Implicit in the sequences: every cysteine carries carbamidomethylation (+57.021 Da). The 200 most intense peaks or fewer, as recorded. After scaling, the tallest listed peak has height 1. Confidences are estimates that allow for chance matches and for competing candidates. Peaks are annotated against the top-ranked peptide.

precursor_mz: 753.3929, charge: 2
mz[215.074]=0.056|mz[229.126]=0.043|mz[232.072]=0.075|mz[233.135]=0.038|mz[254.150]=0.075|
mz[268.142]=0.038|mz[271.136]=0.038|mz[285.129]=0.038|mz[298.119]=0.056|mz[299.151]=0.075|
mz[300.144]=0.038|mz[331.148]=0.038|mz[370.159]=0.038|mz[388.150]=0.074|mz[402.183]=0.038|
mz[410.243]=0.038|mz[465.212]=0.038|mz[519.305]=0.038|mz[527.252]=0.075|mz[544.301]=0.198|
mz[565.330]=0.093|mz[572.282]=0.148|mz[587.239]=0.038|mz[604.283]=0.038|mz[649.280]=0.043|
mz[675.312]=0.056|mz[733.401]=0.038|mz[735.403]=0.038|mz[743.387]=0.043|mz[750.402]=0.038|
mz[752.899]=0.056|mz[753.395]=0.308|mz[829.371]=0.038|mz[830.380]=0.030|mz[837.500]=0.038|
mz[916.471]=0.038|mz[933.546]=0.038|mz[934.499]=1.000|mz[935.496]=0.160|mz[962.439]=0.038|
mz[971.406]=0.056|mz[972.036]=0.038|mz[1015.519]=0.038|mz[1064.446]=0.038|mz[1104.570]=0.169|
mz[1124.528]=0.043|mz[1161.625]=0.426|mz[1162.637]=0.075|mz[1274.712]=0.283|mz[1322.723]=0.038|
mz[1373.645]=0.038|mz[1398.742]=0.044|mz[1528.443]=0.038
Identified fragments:
m/z 565.33: y5
m/z 750.40: y7 +NA
m/z 934.50: y9 +PS
m/z 1161.63: y12 +GGL
m/z 1274.71: y13 +L
m/z 232.07: b2 +AC
m/z 402.18: b4 +LG
m/z 572.28: b6 +GL
m/z 733.40: y7-NH3
m/z 916.47: y9-H2O
m/z 544.30: y11-NH3^2
m/z 935.50: y9 isotope
m/z 1162.64: y12 isotope
Leading candidate: ACLGGLPSNAYAAIK
Confidence: very likely, 90%
Modifications: only the fixed ones; Elemental formula: C66H108N18O20S; Calculated monoisotopic mass: 1504.7708 Da; Explained intensity: 55%; Bond coverage: 6 of 14; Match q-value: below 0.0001; Taxon: Mus musculus; Residues whose order the peaks leave open: A1-C2, G5-L6, P7-S8, N9-A10, Y11-K15

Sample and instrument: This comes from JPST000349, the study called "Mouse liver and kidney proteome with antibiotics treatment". The material is from Mus musculus. Proteins were digested with trypsin. Measurements were performed with TripleTOF 5600 as the instrument.